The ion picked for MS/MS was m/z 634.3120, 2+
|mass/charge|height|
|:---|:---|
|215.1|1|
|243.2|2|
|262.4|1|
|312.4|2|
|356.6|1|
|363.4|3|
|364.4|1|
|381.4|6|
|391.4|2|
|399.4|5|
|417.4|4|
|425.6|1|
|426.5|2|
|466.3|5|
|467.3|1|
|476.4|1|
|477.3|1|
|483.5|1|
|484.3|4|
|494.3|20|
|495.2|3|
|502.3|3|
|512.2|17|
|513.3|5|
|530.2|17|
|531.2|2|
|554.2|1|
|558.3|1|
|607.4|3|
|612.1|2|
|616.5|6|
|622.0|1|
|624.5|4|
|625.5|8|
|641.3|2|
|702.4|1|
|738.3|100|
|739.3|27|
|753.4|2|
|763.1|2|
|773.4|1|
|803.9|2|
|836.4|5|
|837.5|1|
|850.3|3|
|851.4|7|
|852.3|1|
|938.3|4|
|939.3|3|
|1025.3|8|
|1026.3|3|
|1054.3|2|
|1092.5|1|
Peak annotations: 738.3 y6, 851.4 y7, 938.3 y8, 1025.3 y9, 530.2 b5, 512.2 b5-H2O, 502.3 a5, 625.5 parent-H2O++, 531.2 b5 isotope, 739.3 y6 isotope, 852.3 y7 isotope, 939.3 y8 isotope, 1026.3 y9 isotope
Candidates, best first: {"ELSSLPSYESR": "99%"}
Modified residues: none; Mass error: +0.2 ppm; Bonds covered: 4 of 10; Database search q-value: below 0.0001; Order taken from the database: E1-L2, P6-R11

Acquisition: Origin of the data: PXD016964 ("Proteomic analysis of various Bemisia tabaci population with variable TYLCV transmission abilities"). The sample is from Bemisia tabaci. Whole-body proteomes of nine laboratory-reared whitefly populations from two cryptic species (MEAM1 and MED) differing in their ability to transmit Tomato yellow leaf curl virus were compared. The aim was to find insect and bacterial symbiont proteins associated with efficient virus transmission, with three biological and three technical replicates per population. Protein digestion was performed with trypsin. Measurements were performed with LTQ Orbitrap Velos as the instrument. Low-resolution MS/MS; allow 0.5 m/z on fragment masses.